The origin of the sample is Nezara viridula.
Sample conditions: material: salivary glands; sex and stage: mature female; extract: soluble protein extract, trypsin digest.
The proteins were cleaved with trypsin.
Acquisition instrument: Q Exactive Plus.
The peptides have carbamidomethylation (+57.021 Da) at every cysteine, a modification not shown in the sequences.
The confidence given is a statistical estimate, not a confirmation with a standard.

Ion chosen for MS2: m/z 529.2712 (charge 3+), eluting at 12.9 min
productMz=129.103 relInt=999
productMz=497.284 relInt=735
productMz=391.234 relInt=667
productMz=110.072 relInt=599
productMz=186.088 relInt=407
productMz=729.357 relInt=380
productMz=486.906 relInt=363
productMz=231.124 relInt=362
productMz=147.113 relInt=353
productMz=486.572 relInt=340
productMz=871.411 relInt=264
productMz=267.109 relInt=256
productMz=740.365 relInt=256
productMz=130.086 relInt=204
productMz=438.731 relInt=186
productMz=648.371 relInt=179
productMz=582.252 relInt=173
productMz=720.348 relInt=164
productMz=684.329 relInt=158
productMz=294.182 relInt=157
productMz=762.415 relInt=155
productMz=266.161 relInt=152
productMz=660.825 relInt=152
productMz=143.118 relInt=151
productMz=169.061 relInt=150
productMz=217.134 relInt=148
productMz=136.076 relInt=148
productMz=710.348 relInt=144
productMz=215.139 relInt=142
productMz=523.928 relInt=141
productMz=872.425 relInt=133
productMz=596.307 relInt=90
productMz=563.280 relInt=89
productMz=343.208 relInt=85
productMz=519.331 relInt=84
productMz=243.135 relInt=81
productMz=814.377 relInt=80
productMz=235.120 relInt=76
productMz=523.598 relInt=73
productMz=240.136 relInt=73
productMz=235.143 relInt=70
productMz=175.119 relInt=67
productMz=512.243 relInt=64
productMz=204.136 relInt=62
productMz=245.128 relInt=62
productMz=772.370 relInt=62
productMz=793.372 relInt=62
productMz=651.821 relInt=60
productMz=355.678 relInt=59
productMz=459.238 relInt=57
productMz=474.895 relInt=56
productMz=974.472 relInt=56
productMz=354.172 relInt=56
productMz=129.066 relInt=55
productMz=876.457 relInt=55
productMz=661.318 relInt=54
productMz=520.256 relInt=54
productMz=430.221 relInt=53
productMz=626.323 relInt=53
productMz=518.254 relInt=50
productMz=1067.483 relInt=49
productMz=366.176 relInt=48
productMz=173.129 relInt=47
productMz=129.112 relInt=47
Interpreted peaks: {"y1 +K": 147.113, "y2 +F": 294.182, "y3 +P": 391.234, "y4 +K": 519.331, "y5 +E": 648.371, "y6 +N": 762.415, "y7 +N": 876.457, "y7²⁺": 438.731, "y10²⁺ +SLD": 596.307, "y11²⁺ +E": 660.825, "y12²⁺ +H": 729.357, "y12³⁺": 486.572, "b2 +KH": 266.161, "b6": 710.348, "b6²⁺": 355.678, "b9 +NNE": 1067.483, "b12²⁺ +KPF": 720.348, "y1-H2O": 129.103, "y1-NH3": 130.086, "y7-NH3²⁺": 430.221, "y8-NH3": 974.472, "y11-H2O²⁺": 651.821, "precursor-NH3³⁺": 523.598, "imm H": 110.072, "y12³⁺ M+1": 486.906}
Leading candidate: KHESLDNNEKPFK, 0.99
Molecular formula: C69H108N20O23
Precursor error: +1.4 ppm
Share of listed intensity explained: 53%
Bond coverage: 10 of 12
Organism: Nezara viridula
Measured neutral mass: 1584.792 Da